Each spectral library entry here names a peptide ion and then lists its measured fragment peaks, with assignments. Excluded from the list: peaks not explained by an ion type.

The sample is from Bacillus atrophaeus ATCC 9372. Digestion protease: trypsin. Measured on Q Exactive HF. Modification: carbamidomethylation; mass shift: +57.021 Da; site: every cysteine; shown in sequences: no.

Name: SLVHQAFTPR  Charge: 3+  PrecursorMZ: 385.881
m/z = 86.10 int = 33 assignment = imm L/I
m/z = 101.07 int = 5 assignment = imm Q
m/z = 110.07 int = 25 assignment = imm H
m/z = 120.08 int = 21 assignment = imm F
m/z = 158.09 int = 2 assignment = y1-NH3
m/z = 173.13 int = 100 assignment = a2
m/z = 175.12 int = 20 assignment = y1
m/z = 201.12 int = 9 assignment = b2
m/z = 209.14 int = 7 assignment = VH-CO internal
m/z = 237.13 int = 41 assignment = VH internal
m/z = 255.14 int = 8 assignment = y2-NH3
m/z = 266.12 int = 7 assignment = HQ internal
m/z = 272.17 int = 19 assignment = y2
m/z = 337.16 int = 2 assignment = HQA internal
m/z = 351.19 int = 4 assignment = y6-H2O^2
m/z = 356.19 int = 2 assignment = y3-NH3
m/z = 365.19 int = 10 assignment = VHQ internal
m/z = 373.22 int = 12 assignment = y3
m/z = 419.72 int = 2 assignment = y7-H2O^2
m/z = 428.72 int = 31 assignment = y7^2
m/z = 436.23 int = 2 assignment = VHQA internal
m/z = 469.74 int = 4 assignment = y8-NH3^2
m/z = 478.26 int = 7 assignment = y8^2
m/z = 520.29 int = 13 assignment = y4
m/z = 591.32 int = 29 assignment = y5
m/z = 636.35 int = 5 assignment = b6
m/z = 701.37 int = 4 assignment = y6-H2O
m/z = 702.36 int = 8 assignment = y6-NH3
m/z = 719.38 int = 49 assignment = y6
m/z = 856.44 int = 4 assignment = y7
P(correct): 99%

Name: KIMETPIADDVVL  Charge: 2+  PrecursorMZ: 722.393
m/z = 102.06 int = 12 assignment = imm E
m/z = 132.10 int = 9 assignment = y1
m/z = 231.17 int = 55 assignment = y2
m/z = 302.10 int = 23 assignment = ADD internal
m/z = 350.69 int = 7 assignment = b6^2
m/z = 374.17 int = 15 assignment = IME internal
m/z = 397.21 int = 10 assignment = PIAD internal
m/z = 502.27 int = 11 assignment = b4
m/z = 512.24 int = 16 assignment = PIADD internal
m/z = 585.31 int = 8 assignment = b5-H2O
m/z = 603.32 int = 28 assignment = b5
m/z = 611.31 int = 9 assignment = PIADDV internal
m/z = 813.45 int = 34 assignment = b7
m/z = 884.48 int = 11 assignment = b8
m/z = 999.52 int = 8 assignment = b9
m/z = 1114.54 int = 100 assignment = b10
m/z = 1213.61 int = 40 assignment = b11
P(correct): 99%